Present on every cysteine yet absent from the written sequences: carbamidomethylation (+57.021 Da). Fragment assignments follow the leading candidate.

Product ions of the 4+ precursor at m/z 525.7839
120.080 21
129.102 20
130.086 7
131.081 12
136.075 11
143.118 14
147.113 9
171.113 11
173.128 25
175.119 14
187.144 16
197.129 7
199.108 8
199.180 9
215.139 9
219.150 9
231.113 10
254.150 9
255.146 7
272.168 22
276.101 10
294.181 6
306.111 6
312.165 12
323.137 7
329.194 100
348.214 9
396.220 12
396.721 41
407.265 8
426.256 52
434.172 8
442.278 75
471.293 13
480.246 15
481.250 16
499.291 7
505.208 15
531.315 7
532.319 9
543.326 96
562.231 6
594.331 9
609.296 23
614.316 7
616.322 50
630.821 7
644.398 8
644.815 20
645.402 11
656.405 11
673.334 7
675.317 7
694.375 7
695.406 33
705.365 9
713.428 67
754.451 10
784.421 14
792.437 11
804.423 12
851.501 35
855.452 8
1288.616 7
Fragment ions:
- 175.119: y1
- 272.168: y2
- 329.194: y3
- 442.278: y4
- 543.326: y5
- 656.405: y6
- 713.428: y7
- 306.111: b3
- 434.172: b4
- 505.208: b5
- 562.231: b6
- 675.317: b7
- 609.296: b12²⁺
- 1288.616: b13
- 644.815: b13²⁺
- 255.146: y2-NH3
- 312.165: y3-NH3
- 348.214: y7-H2O²⁺
- 131.081: a2
- 143.118: int GI-CO
- 171.113: int GI
- 187.144: int LT-CO
- 197.129: int LT-H2O
- 215.139: int LT
- 276.101: int M[+15.9949]Q
Sequences that fit:
* SAM[+15.9949]QAGIDKLADAVGLTLGPR, probability 99%
Chemical formula: C89H154N26O30S | Theoretical neutral mass: 2099.1045 Da | Bond coverage: 14 of 20 | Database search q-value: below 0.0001 | Neutral mass: 2099.106 Da

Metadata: Taxon: Lathyrus oleraceus. Recorded for this sample: material: chloroplast membrane fraction; extract: sucrose gradient membrane fraction, in-gel tryptic digest. Protease used: trypsin. Spectra were acquired on Orbitrap Eclipse.